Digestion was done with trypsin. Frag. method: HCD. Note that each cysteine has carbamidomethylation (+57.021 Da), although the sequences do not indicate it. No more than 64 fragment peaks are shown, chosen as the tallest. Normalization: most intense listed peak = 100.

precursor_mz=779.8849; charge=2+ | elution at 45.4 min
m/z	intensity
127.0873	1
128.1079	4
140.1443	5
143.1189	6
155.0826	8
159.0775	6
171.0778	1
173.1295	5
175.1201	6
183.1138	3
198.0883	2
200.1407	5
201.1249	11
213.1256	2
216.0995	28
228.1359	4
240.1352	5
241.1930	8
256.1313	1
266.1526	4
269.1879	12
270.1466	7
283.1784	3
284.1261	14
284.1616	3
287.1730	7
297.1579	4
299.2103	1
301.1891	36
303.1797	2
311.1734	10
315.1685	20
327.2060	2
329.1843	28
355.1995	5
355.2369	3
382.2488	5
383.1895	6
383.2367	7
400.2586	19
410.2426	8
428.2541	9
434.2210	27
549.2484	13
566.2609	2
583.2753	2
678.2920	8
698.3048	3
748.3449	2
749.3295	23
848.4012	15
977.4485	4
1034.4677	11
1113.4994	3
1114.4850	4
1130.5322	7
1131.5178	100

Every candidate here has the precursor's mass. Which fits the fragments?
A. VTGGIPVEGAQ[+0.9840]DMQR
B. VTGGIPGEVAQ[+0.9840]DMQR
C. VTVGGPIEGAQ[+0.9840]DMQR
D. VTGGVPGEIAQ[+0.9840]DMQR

Answer B: VTGGIPGEVAQ[+0.9840]DMQR. Count of matched b and y ions: 12 for A, 14 for B, 7 for C and 8 for D.

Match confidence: 0.99
Peaks accounted for: 127.0873 is int PG-CO | 155.0826 is int PG | 159.0775 is int TG | 173.1295 is a2 | 175.1201 is y1 | 183.1138 is b2-H2O | 198.0883 is int TGG-H2O | 201.1249 is b2 | 216.0995 is int TGG | 228.1359 is int GGI | 240.1352 is b3-H2O | 284.1261 is int PGE | 287.1730 is a4 | 297.1579 is b4-H2O | 303.1797 is y2 | 315.1685 is b4 | 329.1843 is int TGGI | 400.2586 is a5 | 410.2426 is b5-H2O | 428.2541 is b5 | 434.2210 is y3 | 549.2484 is y4 | 566.2609 is y10++ | 583.2753 is int PGEVAQ[+0.9840] | 678.2920 is y5 | 749.3295 is y6 | 848.4012 is y7 | 977.4485 is y8 | 1034.4677 is y9 | 1113.4994 is y10-H2O | 1114.4850 is y10-NH3 | 1131.5178 is y10